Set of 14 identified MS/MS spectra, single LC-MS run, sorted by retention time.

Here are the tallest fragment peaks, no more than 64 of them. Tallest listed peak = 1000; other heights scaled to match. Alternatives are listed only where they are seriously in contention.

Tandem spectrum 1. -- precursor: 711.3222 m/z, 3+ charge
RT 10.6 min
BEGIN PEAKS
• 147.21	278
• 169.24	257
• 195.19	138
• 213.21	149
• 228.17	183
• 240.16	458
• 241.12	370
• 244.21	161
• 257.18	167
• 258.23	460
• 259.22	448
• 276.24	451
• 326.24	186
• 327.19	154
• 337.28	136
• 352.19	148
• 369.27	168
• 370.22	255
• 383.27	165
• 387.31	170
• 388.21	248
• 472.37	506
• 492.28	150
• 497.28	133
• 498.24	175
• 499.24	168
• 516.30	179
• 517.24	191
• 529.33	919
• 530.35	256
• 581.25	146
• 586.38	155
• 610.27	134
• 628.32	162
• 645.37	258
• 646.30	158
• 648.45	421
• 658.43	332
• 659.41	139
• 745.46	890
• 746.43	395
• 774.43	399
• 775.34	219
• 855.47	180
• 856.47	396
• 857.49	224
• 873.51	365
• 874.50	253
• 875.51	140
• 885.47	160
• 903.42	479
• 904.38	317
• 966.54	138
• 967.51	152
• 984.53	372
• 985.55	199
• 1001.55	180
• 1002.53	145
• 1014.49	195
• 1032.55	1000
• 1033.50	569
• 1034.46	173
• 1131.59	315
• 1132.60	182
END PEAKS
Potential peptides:
* KEEEEEEEVQQSEGPVEK - confident, 99%
Peak annotations:
y1	147.21
y2	276.24
y4	472.37
y5	529.33
y6	658.43
y7	745.46
y8	873.51
y9	1001.55
b2	258.23
b3	387.31
b4	516.30
b5	645.37
b6	774.43
b7	903.42
b8	1032.55
b9	1131.59
y8-18	855.47
y8-17	856.47
b3-18	369.27
b3-17	370.22
b4-18	498.24
b5-17	628.32
b7-18	885.47
b8-18	1014.49
b17-18^2 or y9-17	984.53
y5 13C	530.35
y6 13C	659.41
y7 13C	746.43
b6 13C	775.34
y8-17 13C	857.49
y8 13C	874.50
b7 13C	904.38
b8 13C	1033.50
b9 13C	1132.60

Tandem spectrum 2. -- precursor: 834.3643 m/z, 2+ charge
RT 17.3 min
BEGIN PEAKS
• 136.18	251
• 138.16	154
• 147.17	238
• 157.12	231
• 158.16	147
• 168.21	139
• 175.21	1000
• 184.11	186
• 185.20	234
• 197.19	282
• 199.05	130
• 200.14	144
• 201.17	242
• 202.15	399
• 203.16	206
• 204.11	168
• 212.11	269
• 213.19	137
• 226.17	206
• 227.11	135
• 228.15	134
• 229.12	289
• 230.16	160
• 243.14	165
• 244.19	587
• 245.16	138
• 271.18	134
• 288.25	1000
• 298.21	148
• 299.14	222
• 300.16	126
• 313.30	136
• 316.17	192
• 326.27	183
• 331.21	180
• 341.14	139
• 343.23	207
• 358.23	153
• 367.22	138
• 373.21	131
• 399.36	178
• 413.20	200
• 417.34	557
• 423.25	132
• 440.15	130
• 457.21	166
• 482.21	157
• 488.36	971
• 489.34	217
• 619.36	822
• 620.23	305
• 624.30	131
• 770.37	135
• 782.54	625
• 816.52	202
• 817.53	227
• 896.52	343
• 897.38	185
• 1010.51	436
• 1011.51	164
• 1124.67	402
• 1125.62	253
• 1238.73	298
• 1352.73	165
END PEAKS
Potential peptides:
* SNNNNNNNYMAEIR - confident, 99%
Peak annotations:
y1	175.21
y3	417.34
y4	488.36
y5	619.36
y6	782.54
y7	896.52
y8	1010.51
y9	1124.67
y10	1238.73
y11	1352.73
b2	202.15
b3	316.17
y1-18	157.12
y3-18	399.36
b2-18	184.11
b2-17	185.20
b3-18	298.21
b3-17	299.14
b4-17	413.20
y2 or a3	288.25
immonium Y	136.18
y4 13C	489.34
y5 13C	620.23
y7 13C	897.38
y8 13C	1011.51
y9 13C	1125.62

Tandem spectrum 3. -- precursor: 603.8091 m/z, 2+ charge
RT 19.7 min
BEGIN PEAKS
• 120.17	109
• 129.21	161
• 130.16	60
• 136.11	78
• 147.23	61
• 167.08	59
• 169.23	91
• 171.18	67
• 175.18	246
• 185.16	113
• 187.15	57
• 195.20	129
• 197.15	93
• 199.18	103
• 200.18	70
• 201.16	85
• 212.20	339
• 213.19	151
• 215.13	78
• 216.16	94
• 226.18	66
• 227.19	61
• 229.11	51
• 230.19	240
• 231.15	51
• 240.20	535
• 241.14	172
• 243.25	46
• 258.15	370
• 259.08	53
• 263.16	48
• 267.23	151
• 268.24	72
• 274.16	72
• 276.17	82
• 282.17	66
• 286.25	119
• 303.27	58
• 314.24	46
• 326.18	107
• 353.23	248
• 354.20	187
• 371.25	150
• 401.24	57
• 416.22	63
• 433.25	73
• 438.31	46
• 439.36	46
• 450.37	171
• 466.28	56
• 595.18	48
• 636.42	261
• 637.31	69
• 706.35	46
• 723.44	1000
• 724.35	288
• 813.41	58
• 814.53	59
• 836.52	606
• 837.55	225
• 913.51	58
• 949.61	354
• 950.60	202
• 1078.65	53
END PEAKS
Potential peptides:
* QEIISGEFQR - confident, 99%
Peak annotations:
y1	175.18
y2	303.27
y3	450.37
y5	636.42
y6	723.44
y7	836.52
y8	949.61
y9	1078.65
b2	258.15
b3	371.25
y2-17	286.25
y3-17	433.25
y6-17	706.35
b2-18	240.20
b3-18	353.23
a2	230.19
immonium F	120.17
y5 13C	637.31
y6 13C	724.35
y7 13C	837.55
y8 13C	950.60

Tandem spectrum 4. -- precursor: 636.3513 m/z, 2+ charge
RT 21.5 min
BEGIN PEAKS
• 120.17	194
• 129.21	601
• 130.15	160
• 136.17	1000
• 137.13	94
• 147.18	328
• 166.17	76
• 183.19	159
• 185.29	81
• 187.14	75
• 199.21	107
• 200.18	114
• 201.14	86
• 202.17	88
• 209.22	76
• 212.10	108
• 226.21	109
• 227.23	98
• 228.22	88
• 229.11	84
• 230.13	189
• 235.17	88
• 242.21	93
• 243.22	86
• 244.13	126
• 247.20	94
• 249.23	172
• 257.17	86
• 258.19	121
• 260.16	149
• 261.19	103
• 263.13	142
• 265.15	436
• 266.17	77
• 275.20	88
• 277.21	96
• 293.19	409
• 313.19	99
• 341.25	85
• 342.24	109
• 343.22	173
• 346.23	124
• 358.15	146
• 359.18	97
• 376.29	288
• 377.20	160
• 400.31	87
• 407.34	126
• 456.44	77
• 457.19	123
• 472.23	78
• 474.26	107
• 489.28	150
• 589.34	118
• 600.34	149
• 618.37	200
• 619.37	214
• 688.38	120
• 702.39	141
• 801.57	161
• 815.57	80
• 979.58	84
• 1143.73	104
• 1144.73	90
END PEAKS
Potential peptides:
* KNDILAQIGGDK - confident, 99%
Peak annotations:
y1	147.18
y4	376.29
y5	489.28
y7	688.38
y8	801.57
y11	1143.73
b3	358.15
y1-18	129.21
y2-18	244.13
y5-17	472.23
y6-17	600.34
b2-17	226.21
b3-17	341.25
y11 13C	1144.73

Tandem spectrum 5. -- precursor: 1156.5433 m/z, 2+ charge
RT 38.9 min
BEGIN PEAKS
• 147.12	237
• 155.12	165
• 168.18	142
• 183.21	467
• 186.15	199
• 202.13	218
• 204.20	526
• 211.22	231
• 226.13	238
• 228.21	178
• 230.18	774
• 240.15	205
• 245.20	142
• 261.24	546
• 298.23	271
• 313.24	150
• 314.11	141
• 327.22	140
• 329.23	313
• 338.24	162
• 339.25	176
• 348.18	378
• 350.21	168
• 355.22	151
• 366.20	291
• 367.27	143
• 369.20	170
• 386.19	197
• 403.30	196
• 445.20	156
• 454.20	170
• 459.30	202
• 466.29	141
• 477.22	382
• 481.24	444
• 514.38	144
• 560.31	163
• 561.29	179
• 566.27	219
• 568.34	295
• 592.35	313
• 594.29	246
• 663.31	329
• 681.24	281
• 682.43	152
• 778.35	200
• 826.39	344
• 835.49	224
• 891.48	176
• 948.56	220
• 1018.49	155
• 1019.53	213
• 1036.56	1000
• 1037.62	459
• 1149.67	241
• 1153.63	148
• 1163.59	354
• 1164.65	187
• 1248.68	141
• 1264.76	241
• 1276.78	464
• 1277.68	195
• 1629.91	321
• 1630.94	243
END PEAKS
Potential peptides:
* NDVGPISPMHDIPLYADESNK - confident, 99%
Peak annotations:
y1	147.12
y2	261.24
y3	348.18
y4	477.22
y5	592.35
y6	663.31
y7	826.39
y9	1036.56
y10	1149.67
y11	1264.76
y14	1629.91
b2	230.18
b3	329.23
b4	386.19
b11	1163.59
b12	1276.78
y4-18	459.30
y9-17	1019.53
b4-17	369.20
b5-17	466.29
a2	202.13
a6	568.34
a12	1248.68
y9 13C	1037.62
b11 13C	1164.65
b12 13C	1277.68
y14 13C	1630.94

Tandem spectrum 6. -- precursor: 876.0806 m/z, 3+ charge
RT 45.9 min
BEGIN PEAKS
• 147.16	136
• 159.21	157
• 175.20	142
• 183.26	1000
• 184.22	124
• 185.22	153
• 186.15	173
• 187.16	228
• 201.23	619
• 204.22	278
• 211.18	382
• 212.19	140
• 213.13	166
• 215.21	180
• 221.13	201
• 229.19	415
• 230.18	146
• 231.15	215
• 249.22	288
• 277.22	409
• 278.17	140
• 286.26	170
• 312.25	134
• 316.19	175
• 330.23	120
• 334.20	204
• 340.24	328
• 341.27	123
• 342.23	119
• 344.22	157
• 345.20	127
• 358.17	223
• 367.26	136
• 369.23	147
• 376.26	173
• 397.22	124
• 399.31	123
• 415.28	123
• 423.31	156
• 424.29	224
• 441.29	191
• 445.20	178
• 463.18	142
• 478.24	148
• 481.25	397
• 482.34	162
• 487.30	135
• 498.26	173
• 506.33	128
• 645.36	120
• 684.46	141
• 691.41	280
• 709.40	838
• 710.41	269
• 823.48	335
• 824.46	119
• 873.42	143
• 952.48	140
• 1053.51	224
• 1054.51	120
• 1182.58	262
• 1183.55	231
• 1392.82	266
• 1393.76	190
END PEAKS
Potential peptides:
* EVFEGEVTELTPIETENPMGGYGK - confident, 99%
Peak annotations:
y1	147.16
y2	204.22
y3	367.26
y4	424.29
y5	481.25
y7	709.40
y8	823.48
y9	952.48
y10	1053.51
y11	1182.58
y13	1392.82
b2	229.19
b3	376.26
y2-18	186.15
y2-17	187.16
b2-18	211.18
b3-18	358.17
b4-18	487.30
b8-18	873.42
a2	201.23
b6 or y7-18	691.41
y5 13C	482.34
y7 13C	710.41
y8 13C	824.46
y10 13C	1054.51
y11 13C	1183.55
y13 13C	1393.76

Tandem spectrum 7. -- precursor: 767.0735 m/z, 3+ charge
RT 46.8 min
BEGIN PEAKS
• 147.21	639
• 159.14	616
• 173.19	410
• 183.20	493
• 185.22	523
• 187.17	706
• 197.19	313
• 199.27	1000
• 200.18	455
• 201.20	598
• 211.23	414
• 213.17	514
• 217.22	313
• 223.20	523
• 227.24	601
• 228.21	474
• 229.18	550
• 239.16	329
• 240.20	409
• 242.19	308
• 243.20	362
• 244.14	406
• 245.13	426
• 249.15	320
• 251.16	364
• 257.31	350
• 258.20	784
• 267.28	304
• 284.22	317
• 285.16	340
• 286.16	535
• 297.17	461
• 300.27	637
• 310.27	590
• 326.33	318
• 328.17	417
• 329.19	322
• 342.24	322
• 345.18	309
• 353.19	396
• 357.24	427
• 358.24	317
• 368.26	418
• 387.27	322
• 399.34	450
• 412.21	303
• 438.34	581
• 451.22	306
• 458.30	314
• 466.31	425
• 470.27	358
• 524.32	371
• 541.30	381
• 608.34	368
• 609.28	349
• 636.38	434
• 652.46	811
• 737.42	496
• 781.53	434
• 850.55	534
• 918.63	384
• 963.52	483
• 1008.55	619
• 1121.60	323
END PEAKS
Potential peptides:
* DAISQHISGVILFHETLYQK - confident, 99%
Peak annotations:
y1	147.21
y3	438.34
y5	652.46
y6	781.53
y7	918.63
b2	187.17
b3	300.27
b4	387.27
b10	1008.55
b11	1121.60
a2	159.14

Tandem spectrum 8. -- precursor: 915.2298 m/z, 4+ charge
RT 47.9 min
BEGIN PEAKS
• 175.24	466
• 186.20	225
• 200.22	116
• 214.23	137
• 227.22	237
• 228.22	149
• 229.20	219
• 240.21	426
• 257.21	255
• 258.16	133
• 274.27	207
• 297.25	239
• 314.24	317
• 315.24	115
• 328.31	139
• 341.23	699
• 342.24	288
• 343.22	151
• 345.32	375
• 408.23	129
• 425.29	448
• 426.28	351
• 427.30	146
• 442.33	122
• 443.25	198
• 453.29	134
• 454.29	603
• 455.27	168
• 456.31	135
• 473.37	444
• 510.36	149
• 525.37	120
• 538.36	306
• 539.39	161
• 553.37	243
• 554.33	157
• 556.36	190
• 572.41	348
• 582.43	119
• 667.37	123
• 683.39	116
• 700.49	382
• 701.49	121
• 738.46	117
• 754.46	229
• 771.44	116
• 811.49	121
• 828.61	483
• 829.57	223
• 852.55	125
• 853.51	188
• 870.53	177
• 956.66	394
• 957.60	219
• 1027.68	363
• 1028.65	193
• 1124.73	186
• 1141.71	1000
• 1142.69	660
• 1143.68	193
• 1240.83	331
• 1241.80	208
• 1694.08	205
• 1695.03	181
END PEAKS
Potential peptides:
* EQGQISQVGGGIQQNVEVLPENLVNAQQQVQAVR - confident, 99%
Peak annotations:
y1	175.24
y2	274.27
y3	345.32
y4	473.37
y5	572.41
y6	700.49
y7	828.61
y8	956.66
y9	1027.68
y10	1141.71
y11	1240.83
y15	1694.08
y20^2	1124.73
b4	443.25
b5	556.36
b7	771.44
b8	870.53
y2-17	257.21
y3-17	328.31
y6-17	683.39
y7-17	811.49
b2-18	240.21
b3-18	297.25
b4-18	425.29
b5-18	538.36
b7-17	754.46
b8-18	852.55
b8-17	853.51
y6 13C	701.49
y7 13C	829.57
y8 13C	957.60
y9 13C	1028.65
y10 13C	1142.69
y11 13C	1241.80
y15 13C	1695.03

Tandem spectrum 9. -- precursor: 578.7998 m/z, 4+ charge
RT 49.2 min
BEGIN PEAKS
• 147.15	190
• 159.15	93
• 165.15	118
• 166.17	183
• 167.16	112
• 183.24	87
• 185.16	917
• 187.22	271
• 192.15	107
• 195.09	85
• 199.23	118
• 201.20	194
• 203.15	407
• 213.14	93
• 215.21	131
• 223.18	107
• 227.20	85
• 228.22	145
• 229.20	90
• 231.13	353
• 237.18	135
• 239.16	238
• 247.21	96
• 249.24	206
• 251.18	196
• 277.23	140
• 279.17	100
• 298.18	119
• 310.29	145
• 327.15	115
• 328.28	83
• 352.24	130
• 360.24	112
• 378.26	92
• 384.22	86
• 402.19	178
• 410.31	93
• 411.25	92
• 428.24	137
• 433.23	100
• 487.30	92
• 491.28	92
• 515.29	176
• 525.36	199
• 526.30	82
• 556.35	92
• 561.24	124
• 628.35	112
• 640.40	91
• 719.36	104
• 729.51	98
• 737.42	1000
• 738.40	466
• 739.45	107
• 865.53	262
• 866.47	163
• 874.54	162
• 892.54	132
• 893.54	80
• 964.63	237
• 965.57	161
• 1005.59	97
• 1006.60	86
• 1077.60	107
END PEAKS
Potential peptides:
* DDIYTHLYTLIVKPDNTYK - confident, 99%
Peak annotations:
y1	147.15
y2	310.29
y3	411.25
y4	525.36
y5	640.40
y6	737.42
y7	865.53
y8	964.63
y9	1077.60
b2	231.13
b2-18	213.14
a2	203.15
y4 13C	526.30
y6 13C	738.40
y7 13C	866.47
y8 13C	965.57

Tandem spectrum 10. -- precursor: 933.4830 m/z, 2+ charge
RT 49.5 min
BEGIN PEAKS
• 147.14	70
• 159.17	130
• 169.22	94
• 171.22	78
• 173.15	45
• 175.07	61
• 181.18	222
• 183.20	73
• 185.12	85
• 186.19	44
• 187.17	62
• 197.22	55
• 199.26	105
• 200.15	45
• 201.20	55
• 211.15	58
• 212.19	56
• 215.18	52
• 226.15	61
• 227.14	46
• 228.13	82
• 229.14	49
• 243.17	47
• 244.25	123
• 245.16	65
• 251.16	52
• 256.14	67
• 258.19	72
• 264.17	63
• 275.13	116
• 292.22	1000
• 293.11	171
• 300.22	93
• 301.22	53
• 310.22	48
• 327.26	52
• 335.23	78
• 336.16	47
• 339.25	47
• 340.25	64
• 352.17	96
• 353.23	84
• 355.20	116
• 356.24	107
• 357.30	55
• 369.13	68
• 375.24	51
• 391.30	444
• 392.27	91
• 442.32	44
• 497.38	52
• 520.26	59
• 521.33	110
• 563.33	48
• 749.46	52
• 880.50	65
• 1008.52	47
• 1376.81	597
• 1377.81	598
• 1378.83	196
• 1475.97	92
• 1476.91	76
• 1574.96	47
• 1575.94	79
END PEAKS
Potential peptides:
* YQVVPSALQMWSTSLR - confident, 99%
Peak annotations:
y1	175.07
y3	375.24
y5	563.33
y6	749.46
y7	880.50
y8	1008.52
y12	1376.81
y13	1475.97
y14	1574.96
b2	292.22
b3	391.30
b2-17	275.13
a2	264.17
immonium W	159.17
b3 13C	392.27
y12 13C	1377.81
y13 13C	1476.91

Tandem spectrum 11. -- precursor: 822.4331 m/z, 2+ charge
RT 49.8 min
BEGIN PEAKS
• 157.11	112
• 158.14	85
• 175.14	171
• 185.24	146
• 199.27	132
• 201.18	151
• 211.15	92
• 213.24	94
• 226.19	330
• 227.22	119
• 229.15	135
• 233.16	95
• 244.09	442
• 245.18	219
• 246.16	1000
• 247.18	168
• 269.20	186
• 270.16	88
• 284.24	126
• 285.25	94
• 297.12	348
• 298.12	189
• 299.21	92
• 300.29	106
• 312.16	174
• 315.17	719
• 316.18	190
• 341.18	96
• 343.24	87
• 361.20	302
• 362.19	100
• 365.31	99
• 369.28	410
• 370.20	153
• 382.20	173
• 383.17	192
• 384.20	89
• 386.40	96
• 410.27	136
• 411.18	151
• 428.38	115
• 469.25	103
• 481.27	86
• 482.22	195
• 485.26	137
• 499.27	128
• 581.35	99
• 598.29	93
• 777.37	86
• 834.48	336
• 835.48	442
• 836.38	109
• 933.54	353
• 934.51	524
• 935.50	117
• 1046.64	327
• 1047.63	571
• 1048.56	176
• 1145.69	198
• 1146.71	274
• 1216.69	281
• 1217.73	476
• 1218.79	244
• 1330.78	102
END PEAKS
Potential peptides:
* ENAIAVIVGTVTDDAR - confident, 99%
Peak annotations:
y1	175.14
y2	246.16
y3	361.20
y7	777.37
y8	834.48
y9	933.54
y10	1046.64
y11	1145.69
y12	1216.69
b2	244.09
b3	315.17
b4	428.38
b5	499.27
b6	598.29
y1-18	157.11
y2-17	229.15
y3-18	343.24
b2-18	226.19
b3-18	297.12
b4-18	410.27
b4-17	411.18
b5-18	481.27
b5-17	482.22
b6-17	581.35
y3 13C	362.19

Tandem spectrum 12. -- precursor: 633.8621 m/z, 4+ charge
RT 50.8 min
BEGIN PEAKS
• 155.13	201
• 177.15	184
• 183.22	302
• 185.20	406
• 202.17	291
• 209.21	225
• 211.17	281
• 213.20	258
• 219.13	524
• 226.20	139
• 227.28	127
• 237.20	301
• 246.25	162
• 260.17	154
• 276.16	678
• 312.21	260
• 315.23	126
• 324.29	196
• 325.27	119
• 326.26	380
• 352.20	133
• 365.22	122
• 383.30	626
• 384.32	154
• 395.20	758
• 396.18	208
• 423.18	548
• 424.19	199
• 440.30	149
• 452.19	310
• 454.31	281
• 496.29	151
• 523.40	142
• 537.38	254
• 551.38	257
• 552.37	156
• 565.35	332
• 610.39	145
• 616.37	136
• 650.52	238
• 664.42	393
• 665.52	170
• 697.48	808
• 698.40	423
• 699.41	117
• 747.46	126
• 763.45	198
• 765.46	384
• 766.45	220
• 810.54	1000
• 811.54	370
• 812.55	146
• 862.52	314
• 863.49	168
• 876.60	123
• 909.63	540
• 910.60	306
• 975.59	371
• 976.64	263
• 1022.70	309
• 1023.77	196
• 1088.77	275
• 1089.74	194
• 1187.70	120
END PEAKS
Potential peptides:
* AM(ox)GFPLDKPVDPLLLVLSNIHVK - confident, 99%
Peak annotations:
y2	246.25
y3	383.30
y4	496.29
y5	610.39
y6	697.48
y7	810.54
y8	909.63
y9	1022.70
b2	219.13
b3	276.16
b4	423.18
b8	876.60
b11	1187.70
b21^3	763.45
y3-18	365.22
y3 13C	384.32
b4 13C	424.19
y6 13C	698.40
y7 13C	811.54
y8 13C	910.60
y9 13C	1023.77

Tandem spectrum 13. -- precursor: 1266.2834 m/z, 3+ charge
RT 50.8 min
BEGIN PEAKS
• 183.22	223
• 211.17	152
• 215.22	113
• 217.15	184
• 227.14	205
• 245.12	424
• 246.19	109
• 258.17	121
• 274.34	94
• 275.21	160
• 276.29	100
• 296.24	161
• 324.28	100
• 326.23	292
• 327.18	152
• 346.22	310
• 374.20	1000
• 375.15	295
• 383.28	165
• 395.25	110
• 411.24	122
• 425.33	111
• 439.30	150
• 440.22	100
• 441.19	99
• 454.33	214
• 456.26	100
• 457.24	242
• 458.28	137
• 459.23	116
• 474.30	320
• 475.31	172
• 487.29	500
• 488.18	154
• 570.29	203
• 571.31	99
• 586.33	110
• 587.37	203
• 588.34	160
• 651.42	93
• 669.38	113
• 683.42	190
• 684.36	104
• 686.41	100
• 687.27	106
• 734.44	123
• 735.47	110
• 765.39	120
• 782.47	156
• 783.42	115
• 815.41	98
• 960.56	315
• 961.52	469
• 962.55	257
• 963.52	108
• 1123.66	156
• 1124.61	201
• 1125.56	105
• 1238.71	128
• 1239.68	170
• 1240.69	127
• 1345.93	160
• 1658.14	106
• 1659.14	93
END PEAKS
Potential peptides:
* DEELVTLIDPILSLDDTNNDGYIDYPEFIQAQK - fairly confident, 90%
Peak annotations:
y2	275.21
y3	346.22
y4	474.30
y5	587.37
y6	734.44
y8	960.56
y9	1123.66
b2	245.12
b3	374.20
b4	487.29
b5	586.33
b6	687.27
y2-17	258.17
y4-18	456.26
b2-18	227.14
b6-18	669.38
b7-18	782.47
a2	217.15
y4-17 or b8^2	457.24
b11 or y10	1238.71
b3 13C	375.15
b4 13C	488.18

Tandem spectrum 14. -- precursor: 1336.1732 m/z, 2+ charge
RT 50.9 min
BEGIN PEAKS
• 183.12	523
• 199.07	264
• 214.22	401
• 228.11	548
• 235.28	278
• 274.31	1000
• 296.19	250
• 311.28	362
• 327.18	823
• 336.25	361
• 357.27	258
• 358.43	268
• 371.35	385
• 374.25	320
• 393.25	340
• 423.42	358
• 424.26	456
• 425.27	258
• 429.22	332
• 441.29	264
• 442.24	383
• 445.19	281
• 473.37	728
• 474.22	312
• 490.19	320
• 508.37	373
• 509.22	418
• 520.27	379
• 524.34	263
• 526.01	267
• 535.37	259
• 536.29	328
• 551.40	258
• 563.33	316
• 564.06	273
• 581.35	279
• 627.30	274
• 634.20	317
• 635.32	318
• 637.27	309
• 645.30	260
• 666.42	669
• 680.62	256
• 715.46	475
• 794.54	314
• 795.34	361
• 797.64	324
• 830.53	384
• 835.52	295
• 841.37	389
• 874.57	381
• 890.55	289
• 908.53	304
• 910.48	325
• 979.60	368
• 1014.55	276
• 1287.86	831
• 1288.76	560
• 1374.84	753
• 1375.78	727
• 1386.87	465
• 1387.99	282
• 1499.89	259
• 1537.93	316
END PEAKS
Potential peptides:
* YDGTAVTDTTFLVGSEALDEIVGGLK - fairly confident, 90%
Peak annotations:
y4	374.25
y5	473.37
y7	715.46
y8	830.53
y10	1014.55
y13	1287.86
y14	1386.87
y15	1499.89
y17^2	874.57
b3	336.25
b5	508.37
y4-17	357.27
y5 13C	474.22
y13 13C	1288.76
y14 13C	1387.99

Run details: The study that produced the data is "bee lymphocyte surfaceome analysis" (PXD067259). Organism(s): Apis mellifera. Recorded for this sample: material: hemocytes; extract: cell-surface tryptic shaving peptides. Proteolysis: trypsin. MS/MS on Orbitrap Exploris 240, fragmentation by HCD. Fragment tolerance: 0.5 m/z.